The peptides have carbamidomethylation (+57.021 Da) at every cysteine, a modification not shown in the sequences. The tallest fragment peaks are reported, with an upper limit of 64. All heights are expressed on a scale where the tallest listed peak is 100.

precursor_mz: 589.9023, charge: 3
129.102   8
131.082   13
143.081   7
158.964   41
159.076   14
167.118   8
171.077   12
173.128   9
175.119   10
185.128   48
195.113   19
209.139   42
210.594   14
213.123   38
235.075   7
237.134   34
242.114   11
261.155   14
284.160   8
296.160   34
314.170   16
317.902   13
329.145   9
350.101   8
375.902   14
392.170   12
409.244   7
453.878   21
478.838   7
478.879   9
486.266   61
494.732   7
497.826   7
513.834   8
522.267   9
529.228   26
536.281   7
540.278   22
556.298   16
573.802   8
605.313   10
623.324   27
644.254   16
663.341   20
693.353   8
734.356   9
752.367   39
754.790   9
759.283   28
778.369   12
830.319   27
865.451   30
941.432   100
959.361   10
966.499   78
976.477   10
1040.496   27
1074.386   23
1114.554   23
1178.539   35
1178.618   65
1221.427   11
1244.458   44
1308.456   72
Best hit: ASTSISM(+15.99)DEAN(+0.98)DHGCR, near certain, 99%
Modified residues: oxidation on M7 and deamidation on N11 | Formula: C66H106N22O31S2 | Precursor mass error: +0.8 ppm | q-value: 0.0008 | Source protein: Oligopeptide transport ATP-binding protein AppF (appF, A0A2K5AS19) | Taxon: Candidatus Nitrosocaldus | Observed mass: 1766.685 Da | Order not shown by the fragments: A1-S2, S4-I5, G14-C15
Assignments: 175.119 = y1, 392.170 = y3, 529.228 = y4, 644.254 = y5, 759.283 = y6, 830.319 = y7, 959.361 = y8, 1074.386 = y9, 1221.427 = y10, 1308.456 = y11, 754.790 = y13++, 159.076 = b2, 1244.458 = y11-CH4SO, 242.114 = b3-H2O, 329.145 = b4-H2O, 131.082 = a2, 350.101 = int SM(+15.99)D

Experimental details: The sample was prepared from Candidatus Nitrosocaldus cavascurensis. Sample details: material: cell membrane fraction; medium: freshwater medium with 1 mM ammonium chloride and 1 mM pyruvate; setting: bioreactor batch culture at 68 °C, pH 7.0; extract: n-dodecyl-beta-D-maltoside solubilized membrane proteins, blue-native PAGE gel bands. Peptides were generated by digestion with trypsin. Mass spectrometer: Q Exactive HF. Where isotope peaks gave a fragment's charge, it was converted to its singly charged m/z.